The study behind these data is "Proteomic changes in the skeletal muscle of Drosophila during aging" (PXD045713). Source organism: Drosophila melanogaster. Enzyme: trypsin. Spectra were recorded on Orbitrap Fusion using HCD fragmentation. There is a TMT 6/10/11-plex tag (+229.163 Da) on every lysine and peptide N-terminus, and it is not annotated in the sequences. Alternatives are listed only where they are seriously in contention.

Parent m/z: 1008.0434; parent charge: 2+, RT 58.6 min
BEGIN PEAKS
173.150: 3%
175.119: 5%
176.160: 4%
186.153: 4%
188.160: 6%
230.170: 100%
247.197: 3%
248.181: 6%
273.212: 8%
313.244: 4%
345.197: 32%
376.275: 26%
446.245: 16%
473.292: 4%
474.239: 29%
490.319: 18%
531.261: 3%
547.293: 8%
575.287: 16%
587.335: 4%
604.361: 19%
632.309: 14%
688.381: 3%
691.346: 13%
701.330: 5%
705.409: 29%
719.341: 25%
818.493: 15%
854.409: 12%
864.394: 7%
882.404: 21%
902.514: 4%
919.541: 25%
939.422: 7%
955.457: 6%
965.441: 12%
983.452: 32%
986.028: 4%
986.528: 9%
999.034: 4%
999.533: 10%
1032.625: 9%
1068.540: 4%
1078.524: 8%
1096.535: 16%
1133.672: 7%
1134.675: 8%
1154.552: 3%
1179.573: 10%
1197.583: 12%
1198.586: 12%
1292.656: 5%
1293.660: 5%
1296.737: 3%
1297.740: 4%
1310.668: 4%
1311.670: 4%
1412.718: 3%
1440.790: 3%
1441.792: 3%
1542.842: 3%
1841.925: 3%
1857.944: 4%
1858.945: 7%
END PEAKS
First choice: DETGSYTITLTNNK - firm, 99%
Theoretical neutral mass: 2014.0624 Da | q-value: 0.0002 | Source protein: Bent, isoform F (bt, D1YSG0) | Taxon: Drosophila melanogaster
Interpreted peaks:
230.17 whole tag
345.20 b1+
376.28 y1+
446.25 a2+
473.29 y2-NH3+
474.24 b2+
490.32 y2+
547.29 a3+
575.29 b3+
587.34 y3-NH3+
604.36 y3+
632.31 b4+
688.38 y4-NH3+
691.35 a5+
701.33 b5-H2O+
705.41 y4+
719.34 b5+
818.49 y5+
854.41 a6+
864.39 b6-H2O+
882.40 b6+
902.51 y6-NH3+
919.54 y6+
955.46 a7+
965.44 b7-H2O+
983.45 b7+
999.03 precursor-H2O++
999.53 precursor-NH3++
1032.63 y7+
1068.54 a8+
1078.52 b8-H2O+
1096.54 b8+
1133.67 y8+
1134.68 y8+ iso1
1179.57 b9-H2O+
1197.58 b9+
1198.59 b9+ iso1
1292.66 b10-H2O+
1293.66 b10-H2O+ iso1
1296.74 y9+
1297.74 y9+ iso1
1310.67 b10+
1311.67 b10+ iso1
1440.79 y11+
1441.79 y11+ iso1